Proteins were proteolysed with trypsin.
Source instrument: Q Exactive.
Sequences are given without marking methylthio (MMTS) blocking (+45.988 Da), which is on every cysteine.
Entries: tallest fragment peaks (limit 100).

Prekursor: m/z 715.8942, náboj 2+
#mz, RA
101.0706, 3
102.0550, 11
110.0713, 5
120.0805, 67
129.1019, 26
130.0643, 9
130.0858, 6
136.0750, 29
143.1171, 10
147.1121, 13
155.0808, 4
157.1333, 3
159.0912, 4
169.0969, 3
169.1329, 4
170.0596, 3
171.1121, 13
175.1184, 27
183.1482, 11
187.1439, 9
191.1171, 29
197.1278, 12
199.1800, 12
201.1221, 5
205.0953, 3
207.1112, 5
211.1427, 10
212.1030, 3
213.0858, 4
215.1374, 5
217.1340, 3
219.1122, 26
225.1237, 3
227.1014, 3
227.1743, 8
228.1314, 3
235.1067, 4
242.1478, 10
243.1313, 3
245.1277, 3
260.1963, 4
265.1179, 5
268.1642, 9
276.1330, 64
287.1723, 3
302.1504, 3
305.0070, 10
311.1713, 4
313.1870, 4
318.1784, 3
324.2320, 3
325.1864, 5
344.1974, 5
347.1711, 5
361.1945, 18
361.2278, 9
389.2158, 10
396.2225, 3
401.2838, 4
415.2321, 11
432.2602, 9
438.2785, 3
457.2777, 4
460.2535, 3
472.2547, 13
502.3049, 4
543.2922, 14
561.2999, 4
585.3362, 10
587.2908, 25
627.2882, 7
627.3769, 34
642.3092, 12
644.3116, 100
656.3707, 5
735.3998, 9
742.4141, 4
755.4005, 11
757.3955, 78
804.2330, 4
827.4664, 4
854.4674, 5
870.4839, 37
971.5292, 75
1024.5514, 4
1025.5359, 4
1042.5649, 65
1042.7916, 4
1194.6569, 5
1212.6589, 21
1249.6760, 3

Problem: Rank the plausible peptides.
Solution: AFGLATILGPEWR (0.99)

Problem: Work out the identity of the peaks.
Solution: 102.0550 = imm(E) | 120.0805 = imm(F) | 143.1171 = GL-CO internal | 155.0808 = GP internal | 159.0912 = imm(W) | 171.1121 = GL internal | 175.1184 = y1+ | 187.1439 = TI-CO internal | 191.1171 = a2+ | 197.1278 = TI-H2O internal | 199.1800 = IL-CO internal | 205.0953 = FG internal | 215.1374 = TI internal | 219.1122 = b2+ | 227.1014 = PE internal | 227.1743 = IL internal | 242.1478 = GLA internal | 268.1642 = LGP internal | 276.1330 = b3+ | 318.1784 = FGL internal | 361.1945 = y2+ | 389.2158 = b4+ | 432.2602 = a5+ | 460.2535 = b5+ | 543.2922 = b6-H2O+ | 561.2999 = b6+ | 587.2908 = y4+ | 627.2882 = y5-NH3+ | 644.3116 = y5+ | 656.3707 = b7-H2O+ | 757.3955 = y6+ | 870.4839 = y7+ | 971.5292 = y8+ | 1024.5514 = y9-H2O+ | 1025.5359 = y9-NH3+ | 1042.5649 = y9+ | 1194.6569 = y11-H2O+ | 1212.6589 = y11+

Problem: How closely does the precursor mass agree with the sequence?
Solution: That is an error of +1.4 ppm, since the calculated m/z is 715.8932.

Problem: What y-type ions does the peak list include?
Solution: y1, y2, y4, y5, y6, y7, y8, y9 and y11.

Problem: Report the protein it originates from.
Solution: Elongation factor 1-gamma 2 (TEF4, P36008), residues 167 to 179.

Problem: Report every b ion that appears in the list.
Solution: b2, b3, b4, b5 and b6.